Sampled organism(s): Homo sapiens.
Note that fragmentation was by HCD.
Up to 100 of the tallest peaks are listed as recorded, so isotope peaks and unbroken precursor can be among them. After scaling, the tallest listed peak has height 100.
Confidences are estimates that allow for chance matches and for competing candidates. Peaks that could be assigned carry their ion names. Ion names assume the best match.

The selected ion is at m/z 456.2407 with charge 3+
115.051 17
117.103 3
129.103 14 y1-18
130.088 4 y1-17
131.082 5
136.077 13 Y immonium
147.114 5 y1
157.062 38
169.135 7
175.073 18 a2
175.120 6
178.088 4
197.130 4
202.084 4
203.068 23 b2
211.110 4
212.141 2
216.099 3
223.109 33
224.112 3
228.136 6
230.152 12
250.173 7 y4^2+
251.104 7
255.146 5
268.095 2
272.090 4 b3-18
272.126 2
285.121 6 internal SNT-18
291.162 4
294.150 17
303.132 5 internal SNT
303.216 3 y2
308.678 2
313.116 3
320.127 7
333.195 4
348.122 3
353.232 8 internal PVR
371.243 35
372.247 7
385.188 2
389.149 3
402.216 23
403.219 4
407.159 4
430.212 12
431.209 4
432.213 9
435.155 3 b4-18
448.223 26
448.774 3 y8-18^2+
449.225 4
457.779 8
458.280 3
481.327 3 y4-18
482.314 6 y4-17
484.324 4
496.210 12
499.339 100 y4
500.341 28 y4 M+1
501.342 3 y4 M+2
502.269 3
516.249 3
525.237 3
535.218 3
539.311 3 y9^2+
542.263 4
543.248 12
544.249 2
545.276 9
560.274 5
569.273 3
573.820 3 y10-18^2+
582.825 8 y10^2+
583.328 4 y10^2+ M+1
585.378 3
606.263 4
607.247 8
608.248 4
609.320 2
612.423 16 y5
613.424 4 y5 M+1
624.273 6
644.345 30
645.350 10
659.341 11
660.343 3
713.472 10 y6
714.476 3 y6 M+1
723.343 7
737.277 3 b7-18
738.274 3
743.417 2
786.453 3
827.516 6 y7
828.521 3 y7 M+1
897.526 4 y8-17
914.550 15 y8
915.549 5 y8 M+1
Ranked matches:
1) SDSYSNTLPVRK - 0.99
Modifications: none | Calculated mass: 1365.6888 Da | Precursor error: +8.3 ppm | Intensity explained: 40% | Source protein: BAR/IMD domain-containing adapter protein 2 (BAIAP2, Q9UQB8) | Taxon: Homo sapiens | Measured neutral mass: 1365.700 Da